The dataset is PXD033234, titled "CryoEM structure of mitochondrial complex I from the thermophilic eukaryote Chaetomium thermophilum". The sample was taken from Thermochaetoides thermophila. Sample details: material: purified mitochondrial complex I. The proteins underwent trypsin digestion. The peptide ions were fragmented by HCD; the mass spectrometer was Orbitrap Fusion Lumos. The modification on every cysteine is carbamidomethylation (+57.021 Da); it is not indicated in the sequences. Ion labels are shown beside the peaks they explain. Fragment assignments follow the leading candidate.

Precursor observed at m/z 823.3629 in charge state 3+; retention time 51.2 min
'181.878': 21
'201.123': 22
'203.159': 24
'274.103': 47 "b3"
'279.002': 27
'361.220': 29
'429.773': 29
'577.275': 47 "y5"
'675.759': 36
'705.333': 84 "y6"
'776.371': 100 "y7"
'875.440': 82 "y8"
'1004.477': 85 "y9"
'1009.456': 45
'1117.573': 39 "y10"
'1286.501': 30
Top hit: SADMTEEMQQEAIEVAQEAMAR - very likely
PTMs: none
Elemental formula: C98H162N28O40S3
Theoretical neutral mass: 2467.0665 Da
Mass error: +0.1 ppm
Explained intensity: 65%
Source protein: Dynein light chain (CTHT_0058240, G0SCS3)
Location: 31-52
Protein's organism: Chaetomium thermophilum